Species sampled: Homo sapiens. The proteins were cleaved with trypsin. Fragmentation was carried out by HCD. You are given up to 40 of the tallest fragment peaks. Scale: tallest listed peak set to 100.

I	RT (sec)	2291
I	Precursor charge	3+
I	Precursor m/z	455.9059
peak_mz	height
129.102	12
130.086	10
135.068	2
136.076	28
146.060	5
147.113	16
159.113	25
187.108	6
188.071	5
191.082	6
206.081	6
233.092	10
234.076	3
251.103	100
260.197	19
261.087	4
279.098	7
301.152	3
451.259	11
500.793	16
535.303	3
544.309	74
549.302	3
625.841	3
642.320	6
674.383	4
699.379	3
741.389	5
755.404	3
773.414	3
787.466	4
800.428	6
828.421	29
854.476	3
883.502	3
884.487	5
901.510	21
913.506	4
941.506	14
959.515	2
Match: N(deam)YSVNIREELK
Match probability: 99%
Chemical formula: C59H96N16O21
Cleavages seen: 8 of 10
Protein match: Platelet-derived growth factor D (PDGFD, Q9GZP0)
Precursor neutral mass: 1364.696 Da
Order taken from the database: R7-E9
Assigned peaks:
y(1) 147.113
y(2) 260.197
y(5) 674.383
y(6) 787.466
y(7) 901.510
y(7) 2+ 451.259
y(8) 2+ 500.793
y(9) 2+ 544.309
y(10) 2+ 625.841
b(2) 279.098
y(1)-H2O 129.102
y(1)-NH3 130.086
y(7)-H2O 883.502
y(7)-NH3 884.487
y(9)-H2O 2+ 535.303
b(2)-H2O 261.087
a(2) 251.103
int. SV-CO 159.113
int. SV 187.108
int. SVN 301.152
immonium Y 136.076